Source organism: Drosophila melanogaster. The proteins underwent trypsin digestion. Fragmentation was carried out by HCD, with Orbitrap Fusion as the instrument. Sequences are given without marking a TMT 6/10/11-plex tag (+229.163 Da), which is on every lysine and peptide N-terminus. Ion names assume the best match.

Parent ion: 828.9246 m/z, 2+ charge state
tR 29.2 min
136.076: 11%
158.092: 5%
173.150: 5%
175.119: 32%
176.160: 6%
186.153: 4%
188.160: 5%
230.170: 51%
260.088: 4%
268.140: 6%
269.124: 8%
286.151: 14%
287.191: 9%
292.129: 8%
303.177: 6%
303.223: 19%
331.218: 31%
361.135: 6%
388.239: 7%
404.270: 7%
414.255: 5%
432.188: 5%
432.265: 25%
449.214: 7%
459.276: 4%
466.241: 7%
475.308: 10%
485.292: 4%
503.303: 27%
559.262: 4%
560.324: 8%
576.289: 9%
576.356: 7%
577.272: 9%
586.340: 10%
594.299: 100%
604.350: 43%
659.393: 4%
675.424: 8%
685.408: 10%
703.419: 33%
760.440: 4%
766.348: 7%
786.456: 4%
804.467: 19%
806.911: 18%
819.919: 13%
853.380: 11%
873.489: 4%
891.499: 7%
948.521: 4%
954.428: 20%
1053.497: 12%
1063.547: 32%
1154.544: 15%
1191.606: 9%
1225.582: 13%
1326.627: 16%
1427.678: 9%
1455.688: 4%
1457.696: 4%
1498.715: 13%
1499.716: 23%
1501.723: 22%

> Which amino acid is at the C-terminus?
The residue is arginine (R).

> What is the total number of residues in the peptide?
Its length is 13 residues.

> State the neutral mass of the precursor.
Applying (m/z − 1.00728) × 2 yields 1655.835 Da.

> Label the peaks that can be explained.
175.119: y1 +R, 303.177: y2 +Q, 466.241: y3 +Y, 594.299: y4 +Q, 766.348: y6 +GD, 853.380: y7 +S, 954.428: y8 +T, 1053.497: y9 +V, 1154.544: y10 +T, 1225.582: y11 +A, 1326.627: y12 +T, 331.218: b1 +T, 432.265: b2 +T, 503.303: b3 +A, 604.350: b4 +T, 703.419: b5 +V, 804.467: b6 +T, 891.499: b7 +S, 948.521: b8 +G, 1063.547: b9 +D, 1191.606: b10 +Q, 158.092: y1-NH3, 286.151: y2-NH3, 449.214: y3-NH3, 576.289: y4-H2O, 577.272: y4-NH3, 414.255: b2-H2O, 485.292: b3-H2O, 586.340: b4-H2O, 685.408: b5-H2O, 786.456: b6-H2O, 873.489: b7-H2O, 303.223: a1, 404.270: a2, 475.308: a3, 576.356: a4, 675.424: a5, 819.919: precursor-H2O^2+, 260.088: internal SGD, 292.129: internal QY, 361.135: internal TSGD, 136.076: immonium Y, 230.170: whole tag

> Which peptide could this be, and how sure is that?
TTATVTSGDQYQR (99%)

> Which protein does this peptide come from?
Protein 4.1 homolog (cora, Q9V8R9), residues 1545 to 1557; the same sequence is also encoded elsewhere (other genes: 1).

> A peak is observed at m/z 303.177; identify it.
What appears at m/z 303.177 is y2, namely the last 2 residues (QR), charge 1+.

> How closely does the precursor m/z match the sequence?
We calculate m/z 828.9232, so the error is +1.7 ppm.

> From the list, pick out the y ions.
y1, y2, y3, y4, y6, y7, y8, y9, y10, y11 and y12.